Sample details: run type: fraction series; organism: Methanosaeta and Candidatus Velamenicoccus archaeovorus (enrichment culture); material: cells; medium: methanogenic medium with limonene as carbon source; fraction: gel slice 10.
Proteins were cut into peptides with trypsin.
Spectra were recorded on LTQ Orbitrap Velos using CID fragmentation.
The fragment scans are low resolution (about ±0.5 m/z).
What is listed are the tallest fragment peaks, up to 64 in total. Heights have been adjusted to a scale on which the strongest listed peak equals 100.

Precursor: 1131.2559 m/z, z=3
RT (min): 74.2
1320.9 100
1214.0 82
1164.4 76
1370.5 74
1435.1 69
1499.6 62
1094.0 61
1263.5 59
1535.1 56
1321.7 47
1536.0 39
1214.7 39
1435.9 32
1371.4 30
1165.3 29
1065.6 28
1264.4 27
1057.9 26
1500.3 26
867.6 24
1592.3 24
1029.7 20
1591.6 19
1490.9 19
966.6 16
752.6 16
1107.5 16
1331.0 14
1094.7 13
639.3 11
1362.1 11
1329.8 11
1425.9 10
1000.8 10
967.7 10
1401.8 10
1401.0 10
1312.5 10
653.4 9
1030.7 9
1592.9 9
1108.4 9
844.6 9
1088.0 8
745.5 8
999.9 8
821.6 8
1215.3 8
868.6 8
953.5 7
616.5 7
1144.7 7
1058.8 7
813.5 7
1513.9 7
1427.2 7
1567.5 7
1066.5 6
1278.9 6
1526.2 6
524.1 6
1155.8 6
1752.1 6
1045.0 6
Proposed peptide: LPLAEEVDVVNVDELDQLAGQDGKVEINELK
Confidence: almost certain, 99%
Mods: none | Elemental formula: C147H243N37O54 | Calculated mass: 3390.7406 Da | Mass error: +1.5 ppm | Bond coverage: 21 of 30
Peak assignments: 616.5 = y5, 745.5 = y6, 844.6 = y7, 1029.7 = y9, 1144.7 = y10, 1329.8 = y12, 1401.0 = y13, 1513.9 = y14, 821.6 = y15²⁺, 1057.9 = y19²⁺, 1107.5 = y20²⁺, 1164.4 = y21²⁺, 1214.0 = y22²⁺, 1263.5 = y23²⁺, 1320.9 = y24²⁺, 1370.5 = y25²⁺, 1435.1 = y26²⁺, 1499.6 = y27²⁺, 1535.1 = y28²⁺, 1591.6 = y29²⁺, 1094.0 = y30³⁺, 653.4 = b6, 752.6 = b7, 867.6 = b8, 966.6 = b9, 1065.6 = b10, 1278.9 = b12, 1425.9 = y26-H2O²⁺, 868.6 = b8 iso1, 967.7 = b9 iso1, 1030.7 = y9 iso1, 1066.5 = b10 iso1, 1401.8 = y13 iso1